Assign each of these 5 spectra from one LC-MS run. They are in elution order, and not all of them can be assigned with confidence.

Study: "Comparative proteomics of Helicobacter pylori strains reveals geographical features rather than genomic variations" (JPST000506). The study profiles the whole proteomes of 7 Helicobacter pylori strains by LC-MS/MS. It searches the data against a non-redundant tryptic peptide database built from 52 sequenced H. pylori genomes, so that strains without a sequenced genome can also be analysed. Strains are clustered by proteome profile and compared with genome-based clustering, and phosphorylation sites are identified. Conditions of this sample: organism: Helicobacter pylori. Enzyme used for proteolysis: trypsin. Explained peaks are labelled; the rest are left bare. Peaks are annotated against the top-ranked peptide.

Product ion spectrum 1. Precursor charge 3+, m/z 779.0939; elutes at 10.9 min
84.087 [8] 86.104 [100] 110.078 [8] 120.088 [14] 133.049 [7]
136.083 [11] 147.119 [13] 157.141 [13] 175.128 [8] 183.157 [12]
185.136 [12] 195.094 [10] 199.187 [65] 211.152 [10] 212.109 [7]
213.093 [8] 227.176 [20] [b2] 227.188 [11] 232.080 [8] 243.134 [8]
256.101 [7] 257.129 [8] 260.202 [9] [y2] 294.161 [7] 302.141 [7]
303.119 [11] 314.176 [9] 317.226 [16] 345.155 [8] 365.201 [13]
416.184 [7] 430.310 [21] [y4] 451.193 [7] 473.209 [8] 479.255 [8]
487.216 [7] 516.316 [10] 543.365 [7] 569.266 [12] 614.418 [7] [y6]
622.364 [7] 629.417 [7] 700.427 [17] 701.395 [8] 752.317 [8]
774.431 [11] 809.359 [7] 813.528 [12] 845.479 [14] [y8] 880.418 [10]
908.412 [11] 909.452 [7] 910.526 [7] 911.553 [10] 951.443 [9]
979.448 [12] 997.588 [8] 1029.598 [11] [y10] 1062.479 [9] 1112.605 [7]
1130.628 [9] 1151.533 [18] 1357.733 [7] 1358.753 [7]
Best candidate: IIAETGAGQHGVATAIAC(cam)ALLGLK
Match confidence: 0.90
Modifications: carbamidomethylation on C18
Molecular formula: C102H175N29O31S
Error: -5.6 ppm
Bonds covered: 6 of 23
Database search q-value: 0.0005
From protein: Tryptophan synthase beta chain (trpB, A0AAE7P5X7)

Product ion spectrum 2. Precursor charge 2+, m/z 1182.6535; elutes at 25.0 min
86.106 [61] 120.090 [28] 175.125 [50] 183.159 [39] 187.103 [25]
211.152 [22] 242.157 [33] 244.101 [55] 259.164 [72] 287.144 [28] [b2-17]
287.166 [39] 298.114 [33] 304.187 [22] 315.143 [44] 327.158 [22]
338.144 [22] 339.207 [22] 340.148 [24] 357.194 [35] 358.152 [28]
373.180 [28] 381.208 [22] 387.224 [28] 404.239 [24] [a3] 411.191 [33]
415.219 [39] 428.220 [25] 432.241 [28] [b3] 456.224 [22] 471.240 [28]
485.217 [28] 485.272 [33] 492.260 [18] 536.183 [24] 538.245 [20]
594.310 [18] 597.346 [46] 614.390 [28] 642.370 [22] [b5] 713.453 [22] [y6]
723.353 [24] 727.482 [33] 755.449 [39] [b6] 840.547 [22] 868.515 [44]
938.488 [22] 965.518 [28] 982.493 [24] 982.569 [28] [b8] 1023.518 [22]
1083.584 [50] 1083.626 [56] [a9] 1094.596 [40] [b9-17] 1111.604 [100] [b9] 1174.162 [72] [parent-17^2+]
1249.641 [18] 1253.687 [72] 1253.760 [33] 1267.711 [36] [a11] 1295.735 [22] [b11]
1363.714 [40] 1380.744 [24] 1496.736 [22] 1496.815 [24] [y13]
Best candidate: RFQPILLNEPSINEALQILR
Match confidence: 0.90
Modifications: none
Molecular formula: C107H178N30O30
Error: -16.9 ppm
Bonds covered: 8 of 19
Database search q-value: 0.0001
From protein: Chaperone protein ClpB (clpB, P71404)

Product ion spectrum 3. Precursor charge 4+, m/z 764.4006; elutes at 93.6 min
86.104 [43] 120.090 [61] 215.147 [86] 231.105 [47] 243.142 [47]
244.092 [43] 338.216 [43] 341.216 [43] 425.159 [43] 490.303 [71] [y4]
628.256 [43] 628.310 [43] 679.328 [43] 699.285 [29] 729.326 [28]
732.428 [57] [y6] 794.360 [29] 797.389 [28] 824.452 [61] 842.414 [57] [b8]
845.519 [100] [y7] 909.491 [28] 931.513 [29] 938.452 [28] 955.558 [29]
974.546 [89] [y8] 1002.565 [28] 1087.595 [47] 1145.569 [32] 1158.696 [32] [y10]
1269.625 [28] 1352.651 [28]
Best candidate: LGVDTENLLVSQPDTGEQALEILETITR
Match confidence: 0.60

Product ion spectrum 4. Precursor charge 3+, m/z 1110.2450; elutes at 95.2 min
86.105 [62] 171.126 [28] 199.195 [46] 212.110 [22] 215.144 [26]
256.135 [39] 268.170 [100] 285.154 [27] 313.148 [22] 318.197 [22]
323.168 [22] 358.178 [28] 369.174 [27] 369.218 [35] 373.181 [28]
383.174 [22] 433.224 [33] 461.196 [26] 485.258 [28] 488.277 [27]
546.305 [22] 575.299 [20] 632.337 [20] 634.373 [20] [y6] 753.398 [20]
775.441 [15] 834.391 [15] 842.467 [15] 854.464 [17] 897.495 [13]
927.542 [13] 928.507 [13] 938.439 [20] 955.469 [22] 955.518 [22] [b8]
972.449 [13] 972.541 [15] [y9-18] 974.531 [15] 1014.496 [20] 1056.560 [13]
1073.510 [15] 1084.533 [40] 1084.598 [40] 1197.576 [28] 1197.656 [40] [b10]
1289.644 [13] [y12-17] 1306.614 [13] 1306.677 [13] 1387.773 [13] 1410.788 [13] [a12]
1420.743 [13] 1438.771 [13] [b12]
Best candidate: ERLESNLLELLQEALASLNDSELNSLSVTK
Match confidence: 0.60

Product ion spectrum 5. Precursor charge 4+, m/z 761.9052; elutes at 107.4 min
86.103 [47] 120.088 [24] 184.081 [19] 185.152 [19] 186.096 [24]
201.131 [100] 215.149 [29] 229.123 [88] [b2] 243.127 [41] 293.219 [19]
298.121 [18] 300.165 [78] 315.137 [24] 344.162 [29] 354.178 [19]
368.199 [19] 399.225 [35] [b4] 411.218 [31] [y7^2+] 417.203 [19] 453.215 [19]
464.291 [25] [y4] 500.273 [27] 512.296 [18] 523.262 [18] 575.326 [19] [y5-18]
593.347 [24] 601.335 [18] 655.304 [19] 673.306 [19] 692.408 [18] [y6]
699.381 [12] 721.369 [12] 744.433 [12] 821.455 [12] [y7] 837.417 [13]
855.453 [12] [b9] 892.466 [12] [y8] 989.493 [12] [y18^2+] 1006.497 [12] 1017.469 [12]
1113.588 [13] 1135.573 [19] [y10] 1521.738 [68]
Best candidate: DIAVLTGGQVISEELGLTLENAEVEFLGK
Match confidence: 0.90
Modifications: none
Molecular formula: C135H222N32O47
Error: -1.6 ppm
Bonds covered: 9 of 28
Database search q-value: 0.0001
From protein: Chaperonin GroEL (groEL, A0A6F8EHP7)